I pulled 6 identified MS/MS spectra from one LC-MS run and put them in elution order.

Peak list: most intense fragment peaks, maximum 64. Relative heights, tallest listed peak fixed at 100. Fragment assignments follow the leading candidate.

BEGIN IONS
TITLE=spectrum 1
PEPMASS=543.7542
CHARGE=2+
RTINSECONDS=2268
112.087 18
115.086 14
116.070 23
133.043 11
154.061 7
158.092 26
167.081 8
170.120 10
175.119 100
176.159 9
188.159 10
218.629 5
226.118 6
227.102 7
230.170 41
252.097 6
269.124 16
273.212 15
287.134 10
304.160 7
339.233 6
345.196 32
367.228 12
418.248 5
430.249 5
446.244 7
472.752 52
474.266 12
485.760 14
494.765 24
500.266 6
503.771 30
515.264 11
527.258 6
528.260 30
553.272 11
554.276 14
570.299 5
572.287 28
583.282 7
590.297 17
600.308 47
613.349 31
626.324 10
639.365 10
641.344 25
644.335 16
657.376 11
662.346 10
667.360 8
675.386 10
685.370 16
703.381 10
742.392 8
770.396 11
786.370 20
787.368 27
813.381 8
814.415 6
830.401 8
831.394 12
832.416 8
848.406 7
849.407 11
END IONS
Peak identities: imm R-NH3 (112.087), y1-NH3 (158.092), y1 (175.119), whole tag (230.170), y2-NH3 (287.134), y2 (304.160), b1 (345.196), a2 (418.248), b2 (446.244), y4 (474.266), prec-H3PO4²⁺ (494.765), b3-H3PO4 (515.264), b4-H3PO4 (572.287), y6-H3PO4 (644.335), b5-H3PO4 (685.370), b6-H3PO4 (814.415)
Candidates:
- [TMT6plex]-DTS[Phospho]GLER: 0.98
Formula: C38[13C]4H73N11[15N]O19P | Precursor mass error: -1.7 ppm | Bond coverage: 5 of 6 | From protein: Pinin (PNN, Q9H307) | Taxon: Homo sapiens | Stretches of unproven order: G4-L5

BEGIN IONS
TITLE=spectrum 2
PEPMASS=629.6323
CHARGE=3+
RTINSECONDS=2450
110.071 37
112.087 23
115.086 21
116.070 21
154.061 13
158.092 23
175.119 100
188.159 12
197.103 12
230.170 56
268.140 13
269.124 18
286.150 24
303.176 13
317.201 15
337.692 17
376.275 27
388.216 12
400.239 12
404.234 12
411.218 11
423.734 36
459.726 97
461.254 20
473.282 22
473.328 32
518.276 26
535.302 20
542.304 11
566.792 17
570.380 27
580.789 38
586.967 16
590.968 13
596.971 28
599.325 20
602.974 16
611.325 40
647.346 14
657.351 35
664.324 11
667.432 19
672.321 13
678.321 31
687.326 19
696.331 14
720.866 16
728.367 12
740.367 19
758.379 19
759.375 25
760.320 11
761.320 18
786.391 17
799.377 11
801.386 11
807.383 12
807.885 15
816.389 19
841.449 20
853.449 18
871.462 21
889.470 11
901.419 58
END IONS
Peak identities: imm R-NH3 (112.087), y1-NH3 (158.092), y1 (175.119), whole tag (230.170), y2-NH3 (286.150), y2 (303.176), b1 (317.201), b5²⁺ (337.692), b2 (404.234), b7²⁺ (459.726), b3 (461.254), y4 (473.282), b4 (518.276), y5-H3PO4 (542.304), b9²⁺ (580.789), prec-H3PO4³⁺ (596.971), b5-NH3 (657.351), b12-H3PO4²⁺ (687.326), y7-H3PO4 (758.379), b6-NH3 (786.391), y8-H3PO4 (871.462), b7-NH3 (901.419)
Candidates:
- [TMT6plex]-SSGGREDLESS[Phospho]GLQR: 0.90
- [TMT6plex]-SSGGREDLES[Phospho]SGLQR: 0.10
Same sequence; the site is what is uncertain.
Formula: C69[13C]4H125N23[15N]O32P | Precursor mass error: +0.9 ppm | Bond coverage: 10 of 14 | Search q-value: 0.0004 | From protein: Jupiter microtubule associated homolog 1 (JPT1, Q9UK76) | Taxon: Homo sapiens | Stretches of unproven order: E6-D7, L8-E9, S10-S11, G12-L13

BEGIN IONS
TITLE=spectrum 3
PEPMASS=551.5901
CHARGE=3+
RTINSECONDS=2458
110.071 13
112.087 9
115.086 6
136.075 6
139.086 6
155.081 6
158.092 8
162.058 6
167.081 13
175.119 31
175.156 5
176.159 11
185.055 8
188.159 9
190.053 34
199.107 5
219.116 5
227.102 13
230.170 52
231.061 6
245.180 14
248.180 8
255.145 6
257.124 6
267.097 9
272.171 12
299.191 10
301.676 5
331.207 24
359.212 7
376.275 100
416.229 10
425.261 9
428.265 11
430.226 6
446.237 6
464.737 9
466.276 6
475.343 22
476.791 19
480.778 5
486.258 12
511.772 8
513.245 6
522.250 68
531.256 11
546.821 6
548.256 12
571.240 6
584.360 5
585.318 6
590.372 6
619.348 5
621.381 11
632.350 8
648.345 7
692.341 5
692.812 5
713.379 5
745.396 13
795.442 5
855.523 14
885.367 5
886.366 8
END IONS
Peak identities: imm R-NH3 (112.087), y1-NH3 (158.092), a1 (162.058), y1 (175.119), b1 (190.053), whole tag (230.170), y2-NH3 (255.145), y2 (272.171), y5²⁺ (428.265), y6²⁺ (476.791), y8-H3PO4²⁺ (546.821), y5 (855.523)
Candidates:
- [Acetyl]-M[Oxidation]EGSAS[Phospho]PPEK[TMT6plex]PR: 0.95
Formula: C63[13C]4H111N17[15N]O26PS | Precursor mass error: +0.3 ppm | Bond coverage: 5 of 11 | From protein: Proton-coupled folate transporter (SLC46A1, Q96NT5) | Taxon: Homo sapiens | Stretches of unproven order: E2-S6, P8-K10

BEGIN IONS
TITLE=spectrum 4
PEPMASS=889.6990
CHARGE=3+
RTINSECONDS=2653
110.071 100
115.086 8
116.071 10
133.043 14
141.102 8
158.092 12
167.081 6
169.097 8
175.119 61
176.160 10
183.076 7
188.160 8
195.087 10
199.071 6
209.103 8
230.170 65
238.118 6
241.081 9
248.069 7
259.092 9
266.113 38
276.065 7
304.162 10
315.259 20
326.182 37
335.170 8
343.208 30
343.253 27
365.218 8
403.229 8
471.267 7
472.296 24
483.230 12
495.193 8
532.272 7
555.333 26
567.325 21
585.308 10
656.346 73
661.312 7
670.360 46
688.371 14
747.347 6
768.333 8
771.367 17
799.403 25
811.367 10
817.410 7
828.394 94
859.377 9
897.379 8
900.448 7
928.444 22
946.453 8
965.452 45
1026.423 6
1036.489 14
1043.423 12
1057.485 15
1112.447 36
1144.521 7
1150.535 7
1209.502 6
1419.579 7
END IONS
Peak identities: imm H (110.071), imm C(cam) (133.043), PA-CO internal (141.102), y1-NH3 (158.092), PA internal (169.097), y1 (175.119), HG internal (195.087), AH internal (209.103), whole tag (230.170), EE-H2O internal (241.081), SC[Carbamidomethyl] internal (248.069), EE internal (259.092), C[Carbamidomethyl]D internal (276.065), a1 (315.259), y3-NH3 (326.182), y3 (343.208), b1 (343.253), y4 (471.267), b2 (472.296), y9²⁺ (483.230), b3-H3PO4 (555.333), y5 (585.308), y6 (656.346), b4-H3PO4 (670.360), b4 (768.333), y7 (771.367), b5-H3PO4 (799.403), y8-NH3 (811.367), y8 (828.394), b5 (897.379), b6-H3PO4 (928.444), y9 (965.452), b6 (1026.423), y10 (1036.489), b7-H3PO4 (1057.485), b8-H3PO4 (1144.521), y11 (1150.535), b10-H3PO4 (1419.579)
Candidates:
- [TMT6plex]-IET[Phospho]DEEESC[Carbamidomethyl]DNAHGDANQPAR: 0.99
Formula: C99[13C]4H161N31[15N]O47PS | Precursor mass error: -0.1 ppm | Bond coverage: 15 of 20 | From protein: Remodeling and spacing factor 1 (RSF1, Q96T23) | Taxon: Homo sapiens | Stretches of unproven order: T3-D4, E7-D10, P19-A20

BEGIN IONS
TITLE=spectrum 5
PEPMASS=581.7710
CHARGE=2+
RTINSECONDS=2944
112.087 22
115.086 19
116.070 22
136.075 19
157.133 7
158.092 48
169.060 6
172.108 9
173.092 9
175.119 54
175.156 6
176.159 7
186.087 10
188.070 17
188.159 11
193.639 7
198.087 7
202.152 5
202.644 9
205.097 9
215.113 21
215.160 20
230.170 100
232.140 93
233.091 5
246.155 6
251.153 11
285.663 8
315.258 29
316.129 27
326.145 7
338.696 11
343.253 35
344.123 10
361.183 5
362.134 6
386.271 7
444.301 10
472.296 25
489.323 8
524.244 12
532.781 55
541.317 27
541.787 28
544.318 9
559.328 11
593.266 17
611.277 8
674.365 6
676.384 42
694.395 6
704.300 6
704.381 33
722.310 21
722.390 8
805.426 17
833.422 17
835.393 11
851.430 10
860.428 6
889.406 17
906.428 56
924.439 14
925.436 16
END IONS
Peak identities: imm R-NH3 (112.087), imm Y (136.075), y1-NH3 (158.092), y1 (175.119), y2-NH3 (215.113), whole tag (230.170), y2 (232.140), a1 (315.258), b1 (343.253), y3 (361.183), a2 (444.301), b2 (472.296), y4 (524.244), prec-H3PO4²⁺ (532.781), b3-H3PO4 (541.317), y5-H3PO4 (593.266), b4-H3PO4 (704.381), y6-H3PO4 (722.310), b5-H3PO4 (833.422)
Candidates:
- [TMT6plex]-IES[Phospho]YEGR: 0.99
Formula: C44[13C]4H77N11[15N]O19P | Precursor mass error: +0.4 ppm | Bond coverage: 6 of 6 | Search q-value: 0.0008 | From protein: STARD3 N-terminal-like protein (STARD3NL, O95772) | Taxon: Homo sapiens | Stretches of unproven order: none

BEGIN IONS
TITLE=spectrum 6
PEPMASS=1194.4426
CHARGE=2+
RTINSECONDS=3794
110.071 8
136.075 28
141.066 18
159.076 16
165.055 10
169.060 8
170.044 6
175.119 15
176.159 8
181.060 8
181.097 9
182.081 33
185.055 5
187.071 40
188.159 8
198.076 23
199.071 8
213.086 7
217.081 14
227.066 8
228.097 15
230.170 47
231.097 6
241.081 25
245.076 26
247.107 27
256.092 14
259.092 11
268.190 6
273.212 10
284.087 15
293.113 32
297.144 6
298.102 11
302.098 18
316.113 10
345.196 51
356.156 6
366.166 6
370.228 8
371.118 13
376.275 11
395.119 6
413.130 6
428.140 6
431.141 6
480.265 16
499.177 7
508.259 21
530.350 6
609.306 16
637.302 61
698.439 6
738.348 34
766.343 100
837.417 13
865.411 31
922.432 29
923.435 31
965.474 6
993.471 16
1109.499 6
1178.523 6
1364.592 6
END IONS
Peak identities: imm Y (136.075), y1 (182.081), whole tag (230.170), DGE-H2O internal (284.087), y2-H2O (293.113), EGE-H2O internal (298.102), DGE internal (302.098), EGE internal (316.113), b1 (345.196), GEDE internal (431.141), a2 (480.265), b2 (508.259), a3 (609.306), b3 (637.302), a4 (738.348), b4 (766.343), a5 (837.417), b5 (865.411), b6 (922.432), b6+i (923.435), a7 (965.474), b7 (993.471)
Candidates:
- [TMT6plex]-DYEEVGADS[Phospho]ADGEDEGEEY: 0.90
Formula: C92[13C]4H136N20[15N]O48P | Precursor mass error: +0.7 ppm | Bond coverage: 8 of 18 | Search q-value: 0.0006 | From protein: Tubulin alpha-1C chain (TUBA1C, Q9BQE3) | Taxon: Homo sapiens | Stretches of unproven order: D8-E18

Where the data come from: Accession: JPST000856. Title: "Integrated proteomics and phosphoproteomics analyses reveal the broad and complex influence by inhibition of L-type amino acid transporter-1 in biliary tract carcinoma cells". The sample under study is from Homo sapiens. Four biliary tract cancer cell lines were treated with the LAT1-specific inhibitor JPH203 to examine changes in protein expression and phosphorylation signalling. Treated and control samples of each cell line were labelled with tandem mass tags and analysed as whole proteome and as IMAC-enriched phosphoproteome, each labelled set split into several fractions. Proteolysis: trypsin. For these measurements the instrument was Q Exactive.